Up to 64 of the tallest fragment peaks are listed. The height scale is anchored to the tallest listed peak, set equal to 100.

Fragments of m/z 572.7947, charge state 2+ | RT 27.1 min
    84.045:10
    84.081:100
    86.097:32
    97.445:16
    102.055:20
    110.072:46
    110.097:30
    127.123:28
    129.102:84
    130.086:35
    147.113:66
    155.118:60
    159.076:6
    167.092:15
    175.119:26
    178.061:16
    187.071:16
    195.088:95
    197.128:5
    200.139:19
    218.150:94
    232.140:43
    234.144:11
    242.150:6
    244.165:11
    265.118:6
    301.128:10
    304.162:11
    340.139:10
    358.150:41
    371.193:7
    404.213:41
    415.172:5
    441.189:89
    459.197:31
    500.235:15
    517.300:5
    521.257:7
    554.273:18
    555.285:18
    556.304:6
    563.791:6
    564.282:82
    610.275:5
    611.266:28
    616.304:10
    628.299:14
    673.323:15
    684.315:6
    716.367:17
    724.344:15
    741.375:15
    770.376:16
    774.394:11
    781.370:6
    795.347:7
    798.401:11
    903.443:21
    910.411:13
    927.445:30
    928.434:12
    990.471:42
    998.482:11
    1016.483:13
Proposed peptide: [Delta:H(2)C(2)]-KSEEQIGEAK
Estimated confidence: fairly confident, 90%
Modifications: an acetaldehyde adduct on the N-terminus
Intensity explained: 59%
Protein's organism: Mus musculus
Neutral mass: 1143.575 Da
Stretches of unproven order: none
What each peak is:
147.11,y1
218.15,y2
404.21,y4
517.30,y5
774.39,y7
903.44,y8
990.47,y9
155.12,b1
242.15,b2
371.19,b3
500.24,b4
628.30,b5
741.38,b6
798.40,b7
927.45,b8
998.48,b9
129.10,y1-H2O
130.09,y1-NH3
200.14,y2-H2O
611.27,b5-NH3
724.34,b6-NH3
781.37,b7-NH3
910.41,b8-NH3
127.12,a1
563.79,precursor-H2O^2
564.28,precursor-NH3^2
159.08,int. GE-CO
187.07,int. GE
84.05,E-H2O immonium
84.08,K-NH3 immonium
86.10,L/I immonium
102.06,E immonium

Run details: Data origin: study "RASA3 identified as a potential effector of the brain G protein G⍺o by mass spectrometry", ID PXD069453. Sample origin: Mus musculus. Recorded for this sample: material: whole brain lysate immunoprecipitate; treatment: control IgG IP; extract: gel plug in-gel tryptic digest. Digestion: trypsin. Instrument: Q Exactive Plus; fragmentation: HCD.